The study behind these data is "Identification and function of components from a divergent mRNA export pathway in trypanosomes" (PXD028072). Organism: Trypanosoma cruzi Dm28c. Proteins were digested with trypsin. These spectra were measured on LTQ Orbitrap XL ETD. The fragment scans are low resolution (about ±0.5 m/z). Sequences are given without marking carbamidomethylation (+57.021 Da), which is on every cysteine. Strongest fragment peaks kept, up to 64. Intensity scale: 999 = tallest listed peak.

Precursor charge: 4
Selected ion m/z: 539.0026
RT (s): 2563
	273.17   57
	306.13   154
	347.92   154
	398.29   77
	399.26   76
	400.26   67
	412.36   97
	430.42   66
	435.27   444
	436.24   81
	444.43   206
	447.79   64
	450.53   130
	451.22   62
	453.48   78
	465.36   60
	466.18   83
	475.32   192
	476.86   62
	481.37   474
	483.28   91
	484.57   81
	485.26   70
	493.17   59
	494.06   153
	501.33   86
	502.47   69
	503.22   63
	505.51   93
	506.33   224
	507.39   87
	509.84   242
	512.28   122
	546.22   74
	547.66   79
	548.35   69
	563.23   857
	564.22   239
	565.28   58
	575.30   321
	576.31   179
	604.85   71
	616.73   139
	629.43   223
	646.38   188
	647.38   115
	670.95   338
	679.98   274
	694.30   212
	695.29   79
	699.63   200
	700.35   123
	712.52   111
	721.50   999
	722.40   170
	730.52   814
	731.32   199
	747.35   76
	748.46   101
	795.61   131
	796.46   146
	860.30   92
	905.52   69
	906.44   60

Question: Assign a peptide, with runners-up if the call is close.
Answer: VDRPVFHAGDYTTMQEMR - 0.99

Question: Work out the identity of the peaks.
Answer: 306.13 (y2), 435.27 (y3), 563.23 (y4), 694.30 (y5), 398.29 (y6 2+), 629.43 (b11 2+), 679.98 (b12 2+), 730.52 (b13 2+), 860.30 (b15 2+), 546.22 (y4-NH3), 451.22 (b4-NH3), 905.52 (b8-NH3), 670.95 (b12-H2O 2+), 721.50 (b13-H2O 2+), 616.73 (y10 2+ or b16 3+), 436.24 (y3 isotope), 564.22 (y4 isotope), 695.29 (y5 isotope)

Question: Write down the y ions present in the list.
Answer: y2, y3, y4, y5 and y6.

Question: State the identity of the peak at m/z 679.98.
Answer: mz=679.98; ion=b12 2+; description=the first 12 residues (VDRPVFHAGDYT), charge 2+

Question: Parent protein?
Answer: Trans-sialidase (ECC02_004753, A0A7J6Y6L6), residues 274 to 291; the same sequence is also encoded elsewhere (other genes: 7).

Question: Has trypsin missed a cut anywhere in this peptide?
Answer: No missed sites.